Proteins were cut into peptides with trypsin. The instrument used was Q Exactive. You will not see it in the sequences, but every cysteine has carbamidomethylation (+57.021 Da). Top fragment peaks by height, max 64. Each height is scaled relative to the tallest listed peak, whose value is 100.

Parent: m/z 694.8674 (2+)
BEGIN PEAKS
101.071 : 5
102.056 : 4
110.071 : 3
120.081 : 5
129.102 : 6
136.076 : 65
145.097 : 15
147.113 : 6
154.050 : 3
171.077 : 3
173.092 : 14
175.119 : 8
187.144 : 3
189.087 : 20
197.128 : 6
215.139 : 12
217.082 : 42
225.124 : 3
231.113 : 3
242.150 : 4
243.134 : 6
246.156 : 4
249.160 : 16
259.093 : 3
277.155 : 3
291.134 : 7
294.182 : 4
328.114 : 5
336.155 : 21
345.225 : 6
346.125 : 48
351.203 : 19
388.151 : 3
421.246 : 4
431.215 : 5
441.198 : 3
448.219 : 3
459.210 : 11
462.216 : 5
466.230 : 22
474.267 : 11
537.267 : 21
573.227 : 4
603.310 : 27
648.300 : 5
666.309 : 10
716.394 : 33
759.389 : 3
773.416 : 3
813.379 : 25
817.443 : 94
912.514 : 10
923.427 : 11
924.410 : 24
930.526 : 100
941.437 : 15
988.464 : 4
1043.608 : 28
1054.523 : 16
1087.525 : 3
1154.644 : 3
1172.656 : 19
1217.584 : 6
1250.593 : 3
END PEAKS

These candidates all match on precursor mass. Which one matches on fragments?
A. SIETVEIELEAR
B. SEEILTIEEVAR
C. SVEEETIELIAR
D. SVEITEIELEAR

The answer is B, SEEILTIEEVAR. b and y ion matches: 3 for A, 13 for B, 2 for C and 2 for D.

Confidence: 99%
Ions assigned: 175.119 -> y1+ +R; 246.156 -> y2+ +A; 345.225 -> y3+ +V; 474.267 -> y4+ +E; 603.310 -> y5+ +E; 716.394 -> y6+ +I; 817.443 -> y7+ +T; 930.526 -> y8+ +L; 1043.608 -> y9+ +I; 1172.656 -> y10+ +E; 217.082 -> b2+ +SE; 346.125 -> b3+ +E; 459.210 -> b4+ +I; 912.514 -> y8-H2O+; 1154.644 -> y10-H2O+; 328.114 -> b3-H2O+; 441.198 -> b4-H2O+; 189.087 -> a2+; 431.215 -> a4+; 187.144 -> int LT-CO; 197.128 -> int LT-H2O; 215.139 -> int LT; 225.124 -> int EI-H2O; 243.134 -> int EI; 259.093 -> int EE; 102.056 -> Imm-E
Likely co-fragmented peptide: TAYIQFEADGFK (2+), giving 147.113 -> y1+; 173.092 -> b2+; 294.182 -> y2+; 336.155 -> b3+; 351.203 -> y3+; 466.230 -> y4+; 537.267 -> y5+; 666.309 -> y6+; 813.379 -> y7+; 941.437 -> y8+; 1054.523 -> y9+; 1217.584 -> y10+